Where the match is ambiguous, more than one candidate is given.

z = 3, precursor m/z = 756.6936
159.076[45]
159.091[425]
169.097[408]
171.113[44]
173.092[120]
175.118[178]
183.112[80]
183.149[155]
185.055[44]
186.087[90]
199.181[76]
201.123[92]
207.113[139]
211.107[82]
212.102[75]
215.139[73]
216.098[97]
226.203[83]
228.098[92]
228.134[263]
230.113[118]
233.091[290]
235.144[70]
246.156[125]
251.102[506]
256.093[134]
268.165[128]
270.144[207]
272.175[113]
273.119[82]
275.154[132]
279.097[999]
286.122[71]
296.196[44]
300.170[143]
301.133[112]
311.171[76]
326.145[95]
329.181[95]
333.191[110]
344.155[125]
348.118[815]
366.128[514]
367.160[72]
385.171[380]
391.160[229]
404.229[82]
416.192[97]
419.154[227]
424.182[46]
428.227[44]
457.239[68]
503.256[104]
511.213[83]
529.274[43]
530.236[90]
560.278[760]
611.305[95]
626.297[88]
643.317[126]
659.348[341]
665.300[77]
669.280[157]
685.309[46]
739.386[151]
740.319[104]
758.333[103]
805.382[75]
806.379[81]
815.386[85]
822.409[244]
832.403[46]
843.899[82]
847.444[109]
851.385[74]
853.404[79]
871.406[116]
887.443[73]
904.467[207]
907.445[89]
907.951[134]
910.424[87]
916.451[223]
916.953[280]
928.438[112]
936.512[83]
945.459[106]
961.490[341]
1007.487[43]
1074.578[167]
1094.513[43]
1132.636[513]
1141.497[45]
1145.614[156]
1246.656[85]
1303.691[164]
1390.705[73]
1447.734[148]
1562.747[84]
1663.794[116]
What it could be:
1. YDSAPATDGSGTALGWTVAWKN - almost certain, 99%
Modifications: none
Chemical formula: C101H146N26O34
Calculated monoisotopic mass: 2267.0495 Da
Error: +4.2 ppm
Share of listed intensity explained: 43%
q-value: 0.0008
Protein: Streptavidin (P22629)
Location: 84-105
Taxon: Streptomyces avidinii
Measured neutral mass: 2267.059 Da
Annotation: 904.47 [y7], 961.49 [y8], 1074.58 [y9], 1145.61 [y10], 1246.66 [y11], 1303.69 [y12], 1390.71 [y13], 1447.73 [y14], 1562.75 [y15], 1663.79 [y16], 832.40 [y16++], 916.45 [y18++], 279.10 [b2], 366.13 [b3], 887.44 [y7-NH3], 529.27 [y9-NH3++], 907.45 [y18-H2O++], 907.95 [y18-NH3++], 348.12 [b3-H2O], 419.15 [b4-H2O], 251.10 [a2], 212.10 [int(GTA-H2O)], 230.11 [int(GTA)], 270.14 [int(PAT)], 385.17 [int(PATD)], 428.23 [int(ALGW)], 159.09 [Imm-W], 916.95 [y18++ iso1]

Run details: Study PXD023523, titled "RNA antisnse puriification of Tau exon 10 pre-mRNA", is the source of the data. Organism: Homo sapiens. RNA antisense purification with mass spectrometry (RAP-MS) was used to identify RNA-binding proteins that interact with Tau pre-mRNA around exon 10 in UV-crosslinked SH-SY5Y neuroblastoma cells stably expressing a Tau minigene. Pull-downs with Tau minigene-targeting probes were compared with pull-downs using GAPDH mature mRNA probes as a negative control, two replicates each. Proteolysis: trypsin. Acquired on Q Exactive HF with HCD.